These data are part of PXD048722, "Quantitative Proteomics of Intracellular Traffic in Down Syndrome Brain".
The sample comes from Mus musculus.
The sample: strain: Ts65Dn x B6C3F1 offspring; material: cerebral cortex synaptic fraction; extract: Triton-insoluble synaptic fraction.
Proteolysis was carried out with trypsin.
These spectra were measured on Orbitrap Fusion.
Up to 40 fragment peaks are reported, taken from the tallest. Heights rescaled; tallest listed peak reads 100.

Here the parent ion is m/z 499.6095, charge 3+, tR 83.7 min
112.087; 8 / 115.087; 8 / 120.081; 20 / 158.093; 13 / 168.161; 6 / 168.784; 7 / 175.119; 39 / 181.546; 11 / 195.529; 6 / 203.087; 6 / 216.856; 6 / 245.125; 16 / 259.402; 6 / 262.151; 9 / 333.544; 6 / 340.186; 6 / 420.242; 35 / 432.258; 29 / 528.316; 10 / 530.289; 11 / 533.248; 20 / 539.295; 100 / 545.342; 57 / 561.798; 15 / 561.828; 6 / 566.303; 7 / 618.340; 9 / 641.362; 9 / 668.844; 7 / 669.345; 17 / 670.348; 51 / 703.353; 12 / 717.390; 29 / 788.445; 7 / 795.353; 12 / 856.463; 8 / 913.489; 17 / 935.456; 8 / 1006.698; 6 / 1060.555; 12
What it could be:
- [+304.2071]-DFGRGDIGLSR: secure, 99%
PTMs: a TMTpro tag on the N-terminus
Chemical formula: C58[13C]7H106N18[15N]2O20
Precursor error: -0.1 ppm
Cleavages seen: 7 of 10
Taxon: Mus musculus
Neutral mass: 1495.807 Da
Stretches of unproven order: F2-R4, G5-D6
Fragment annotation:
112.087; 8 immonium R-NH3 / 115.087; 8 unassigned / 120.081; 20 immonium F / 158.093; 13 y1-NH3 / 168.161; 6 unassigned / 168.784; 7 unassigned / 175.119; 39 y1 / 181.546; 11 unassigned / 195.529; 6 unassigned / 203.087; 6 unassigned / 216.856; 6 unassigned / 245.125; 16 y2-NH3 / 259.402; 6 unassigned / 262.151; 9 y2 / 333.544; 6 unassigned / 340.186; 6 unassigned / 420.242; 35 b1 / 432.258; 29 y4 / 528.316; 10 y5-NH3 / 530.289; 11 y10-H2O++ / 533.248; 20 unassigned / 539.295; 100 y10++ / 545.342; 57 y5 / 561.798; 15 b8++ / 561.828; 6 unassigned / 566.303; 7 unassigned / 618.340; 9 b9++ / 641.362; 9 unassigned / 668.844; 7 unassigned / 669.345; 17 unassigned / 670.348; 51 unassigned / 703.353; 12 unassigned / 717.390; 29 y7 / 788.445; 7 unassigned / 795.353; 12 unassigned / 856.463; 8 y8-NH3 / 913.489; 17 y9-NH3 / 935.456; 8 b6-NH3 / 1006.698; 6 unassigned / 1060.555; 12 y10-NH3